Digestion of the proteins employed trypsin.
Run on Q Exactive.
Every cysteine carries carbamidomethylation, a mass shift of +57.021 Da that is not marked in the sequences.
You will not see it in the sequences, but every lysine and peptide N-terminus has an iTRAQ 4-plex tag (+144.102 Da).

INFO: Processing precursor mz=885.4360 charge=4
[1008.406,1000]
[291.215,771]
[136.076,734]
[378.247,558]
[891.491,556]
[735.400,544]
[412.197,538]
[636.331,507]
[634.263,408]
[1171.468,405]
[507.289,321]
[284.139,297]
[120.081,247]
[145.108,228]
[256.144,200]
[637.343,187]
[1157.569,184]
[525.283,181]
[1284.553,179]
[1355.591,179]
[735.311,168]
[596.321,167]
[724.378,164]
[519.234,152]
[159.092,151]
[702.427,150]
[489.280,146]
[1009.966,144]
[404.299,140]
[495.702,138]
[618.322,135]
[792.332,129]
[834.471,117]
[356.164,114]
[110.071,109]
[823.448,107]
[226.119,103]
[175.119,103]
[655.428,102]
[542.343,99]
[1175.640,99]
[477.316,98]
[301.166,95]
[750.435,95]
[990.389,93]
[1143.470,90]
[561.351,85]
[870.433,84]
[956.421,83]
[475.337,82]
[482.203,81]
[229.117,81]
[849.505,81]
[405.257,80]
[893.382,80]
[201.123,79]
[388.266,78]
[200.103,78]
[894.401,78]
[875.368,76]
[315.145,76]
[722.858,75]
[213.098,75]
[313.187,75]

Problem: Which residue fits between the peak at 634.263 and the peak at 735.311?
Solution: The separation is 101.048, consistent with threonine (T) at residue mass 101.048.

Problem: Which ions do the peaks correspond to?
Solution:
immonium Y	136.076
whole tag	145.108
immonium W	159.092
int. AQ	200.103
int. VE-CO	201.123
int. VE	229.117
int. PW-CO	256.144
int. PW	284.139
y1+	291.215
int. QLA	313.187
int. WQ	315.145
y2+	378.247
int. PWQ	412.197
y3-H2O+	489.280
y3+	507.289
b3+	519.234
int. PWQL	525.283
int. PWQLA	596.321
y4-H2O+	618.322
b4+	634.263
y4+	636.331
int. PWQLAQ	724.378
b5+	735.311
y5+	735.400
b6+	792.332
y6+	834.471
b7-H2O+	875.368
y7+	891.491
b7+	893.382
b8-H2O+	990.389
b8+	1008.406
a9+	1143.470
b9+	1171.468
y11+	1175.640
b10+	1284.553
b11+	1355.591

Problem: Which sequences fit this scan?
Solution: MNEDTGTDYLAPWQLAQVADGGGIGVVEESK
P(correct): 99%
Alternatives: nothing close